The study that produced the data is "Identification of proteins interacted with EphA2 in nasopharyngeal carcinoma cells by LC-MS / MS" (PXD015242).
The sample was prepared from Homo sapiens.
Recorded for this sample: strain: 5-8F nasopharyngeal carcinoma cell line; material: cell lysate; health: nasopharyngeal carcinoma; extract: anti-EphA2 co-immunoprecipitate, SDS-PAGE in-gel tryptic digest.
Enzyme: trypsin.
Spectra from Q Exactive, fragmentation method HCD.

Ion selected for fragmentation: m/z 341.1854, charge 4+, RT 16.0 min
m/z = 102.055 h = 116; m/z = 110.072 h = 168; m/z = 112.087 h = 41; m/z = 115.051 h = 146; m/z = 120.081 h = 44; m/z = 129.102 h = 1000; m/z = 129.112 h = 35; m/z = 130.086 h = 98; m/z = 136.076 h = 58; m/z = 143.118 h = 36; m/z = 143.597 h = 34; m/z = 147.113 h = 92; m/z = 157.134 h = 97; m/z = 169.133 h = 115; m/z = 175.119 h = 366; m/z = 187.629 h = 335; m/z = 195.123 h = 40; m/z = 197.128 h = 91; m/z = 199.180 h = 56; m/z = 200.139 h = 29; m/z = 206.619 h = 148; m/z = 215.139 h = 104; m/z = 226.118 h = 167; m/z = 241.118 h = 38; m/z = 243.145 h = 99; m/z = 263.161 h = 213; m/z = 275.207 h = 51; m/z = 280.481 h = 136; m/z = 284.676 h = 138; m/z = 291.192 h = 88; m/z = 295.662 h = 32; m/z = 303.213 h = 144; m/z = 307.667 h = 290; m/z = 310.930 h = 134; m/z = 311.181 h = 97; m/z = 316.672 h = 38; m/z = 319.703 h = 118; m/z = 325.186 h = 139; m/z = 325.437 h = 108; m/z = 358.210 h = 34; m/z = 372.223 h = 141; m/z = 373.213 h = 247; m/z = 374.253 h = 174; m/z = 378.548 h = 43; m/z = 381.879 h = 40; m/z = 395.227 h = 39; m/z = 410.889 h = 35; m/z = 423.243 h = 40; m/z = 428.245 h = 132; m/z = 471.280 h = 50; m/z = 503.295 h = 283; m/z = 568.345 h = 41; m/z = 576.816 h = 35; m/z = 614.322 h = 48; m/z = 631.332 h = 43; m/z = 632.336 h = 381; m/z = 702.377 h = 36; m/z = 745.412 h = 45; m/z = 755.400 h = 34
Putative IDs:
1. GGNKM(ox)IIEEAKR (prob. 0.99)
Chemical formula: C56H100N18O19S | Calculated mass: 1360.7133 Da | Bonds covered: 8 of 11 | Precursor neutral mass: 1360.712 Da | Order not fixed by the main ion series: K4-I6
Fragment matches:
m/z = 102.055 h = 116 id = Imm-E; m/z = 110.072 h = 168 id = ?; m/z = 112.087 h = 41 id = Imm-R-NH3; m/z = 115.051 h = 146 id = b2+; m/z = 120.081 h = 44 id = ?; m/z = 129.102 h = 1000 id = ?; m/z = 129.112 h = 35 id = Imm-R; m/z = 130.086 h = 98 id = ?; m/z = 136.076 h = 58 id = ?; m/z = 143.118 h = 36 id = ?; m/z = 143.597 h = 34 id = y2-NH3++; m/z = 147.113 h = 92 id = ?; m/z = 157.134 h = 97 id = ?; m/z = 169.133 h = 115 id = ?; m/z = 175.119 h = 366 id = y1+; m/z = 187.629 h = 335 id = y3++; m/z = 195.123 h = 40 id = ?; m/z = 197.128 h = 91 id = ?; m/z = 199.180 h = 56 id = ?; m/z = 200.139 h = 29 id = ?; m/z = 206.619 h = 148 id = ?; m/z = 215.139 h = 104 id = ?; m/z = 226.118 h = 167 id = ?; m/z = 241.118 h = 38 id = ?; m/z = 243.145 h = 99 id = y4-H2O++; m/z = 263.161 h = 213 id = ?; m/z = 275.207 h = 51 id = ?; m/z = 280.481 h = 136 id = ?; m/z = 284.676 h = 138 id = ?; m/z = 291.192 h = 88 id = ?; m/z = 295.662 h = 32 id = ?; m/z = 303.213 h = 144 id = y2+; m/z = 307.667 h = 290 id = y5-H2O++; m/z = 310.930 h = 134 id = ?; m/z = 311.181 h = 97 id = ?; m/z = 316.672 h = 38 id = y5++; m/z = 319.703 h = 118 id = ?; m/z = 325.186 h = 139 id = precursor-CH4SO++++; m/z = 325.437 h = 108 id = precursor-CH4SO++++ iso1; m/z = 358.210 h = 34 id = ?; m/z = 372.223 h = 141 id = ?; m/z = 373.213 h = 247 id = y6++; m/z = 374.253 h = 174 id = y3+; m/z = 378.548 h = 43 id = y9+++; m/z = 381.879 h = 40 id = ?; m/z = 395.227 h = 39 id = ?; m/z = 410.889 h = 35 id = ?; m/z = 423.243 h = 40 id = ?; m/z = 428.245 h = 132 id = ?; m/z = 471.280 h = 50 id = ?; m/z = 503.295 h = 283 id = y4+; m/z = 568.345 h = 41 id = ?; m/z = 576.816 h = 35 id = ?; m/z = 614.322 h = 48 id = y5-H2O+; m/z = 631.332 h = 43 id = ?; m/z = 632.336 h = 381 id = y5+; m/z = 702.377 h = 36 id = ?; m/z = 745.412 h = 45 id = y6+; m/z = 755.400 h = 34 id = ?